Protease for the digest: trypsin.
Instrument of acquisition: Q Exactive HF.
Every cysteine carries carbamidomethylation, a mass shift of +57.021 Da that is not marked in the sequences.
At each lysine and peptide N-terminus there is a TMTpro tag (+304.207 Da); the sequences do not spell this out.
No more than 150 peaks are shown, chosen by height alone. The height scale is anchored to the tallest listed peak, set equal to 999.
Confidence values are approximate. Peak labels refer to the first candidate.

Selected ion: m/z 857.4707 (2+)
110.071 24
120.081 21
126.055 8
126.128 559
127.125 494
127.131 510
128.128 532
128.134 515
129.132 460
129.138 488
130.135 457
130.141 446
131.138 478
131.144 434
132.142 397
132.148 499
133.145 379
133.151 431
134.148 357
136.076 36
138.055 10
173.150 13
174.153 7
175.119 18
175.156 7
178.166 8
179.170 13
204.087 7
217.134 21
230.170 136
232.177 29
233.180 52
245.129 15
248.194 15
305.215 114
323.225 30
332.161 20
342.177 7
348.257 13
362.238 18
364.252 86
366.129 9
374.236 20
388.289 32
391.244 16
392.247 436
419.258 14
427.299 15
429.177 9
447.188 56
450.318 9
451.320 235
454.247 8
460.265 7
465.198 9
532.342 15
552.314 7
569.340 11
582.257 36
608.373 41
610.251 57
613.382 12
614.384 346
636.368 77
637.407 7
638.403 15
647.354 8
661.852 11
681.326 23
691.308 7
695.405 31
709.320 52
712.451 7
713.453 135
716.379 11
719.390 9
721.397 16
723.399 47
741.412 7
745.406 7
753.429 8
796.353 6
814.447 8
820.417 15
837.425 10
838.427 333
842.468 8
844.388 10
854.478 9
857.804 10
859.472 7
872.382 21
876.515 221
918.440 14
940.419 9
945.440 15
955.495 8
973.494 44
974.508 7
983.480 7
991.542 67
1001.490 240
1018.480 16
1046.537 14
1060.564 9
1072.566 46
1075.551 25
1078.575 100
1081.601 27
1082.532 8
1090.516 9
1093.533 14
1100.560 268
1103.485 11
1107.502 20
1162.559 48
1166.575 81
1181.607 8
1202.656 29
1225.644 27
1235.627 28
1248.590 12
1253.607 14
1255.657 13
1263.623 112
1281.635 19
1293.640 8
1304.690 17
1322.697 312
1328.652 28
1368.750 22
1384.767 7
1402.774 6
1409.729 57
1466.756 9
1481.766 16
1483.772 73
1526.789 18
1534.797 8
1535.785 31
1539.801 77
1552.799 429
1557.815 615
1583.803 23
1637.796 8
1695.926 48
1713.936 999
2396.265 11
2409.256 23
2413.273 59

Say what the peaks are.
451.32: y(1)
614.38: y(2)
713.45: y(3)
876.52: y(4)
991.54: y(5)
1078.58: y(6)
1225.64: y(7)
1322.70: y(8)
661.85: y(8)^2+
392.25: b(1)
636.37: b(3)
723.40: b(4)
838.43: b(5)
1001.49: b(6)
1100.56: b(7)
1263.62: b(8)
1060.56: y(6)-H2O
1304.69: y(8)-H2O
820.42: b(5)-H2O
983.48: b(6)-H2O
364.25: a(1)
608.37: a(3)
695.41: a(4)
973.49: a(6)
1072.57: a(7)
1235.63: a(8)
1713.94: p
217.13: int. PF-CO
245.13: int. PF
332.16: int. PFS
366.13: int. SDY
447.19: int. PFSD
465.20: int. SDYV
610.25: int. PFSDY
709.32: int. PFSDYV
120.08: imm F
136.08: imm Y
305.22: intact tag
126.13: reporter
127.13: reporter
127.13: reporter
128.13: reporter
128.13: reporter
129.13: reporter
129.14: reporter
130.14: reporter
130.14: reporter
131.14: reporter
131.14: reporter
132.14: reporter
132.15: reporter
133.15: reporter
133.15: reporter
134.15: reporter

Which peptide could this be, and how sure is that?
#1 SPFSDYVYK (prob. 0.99)

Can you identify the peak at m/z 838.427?
The signal at m/z 838.427 is annotated b(5): the first 5 residues (SPFSD), charge 1+.

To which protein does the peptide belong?
Dihydropyrimidinase-related protein 3 (Dpysl3, Q62952), residues 472 to 480.

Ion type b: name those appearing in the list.
b1, b3, b4, b5, b6, b7 and b8.

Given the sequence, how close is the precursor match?
The error is -0.1 ppm relative to the theoretical m/z of 857.4708.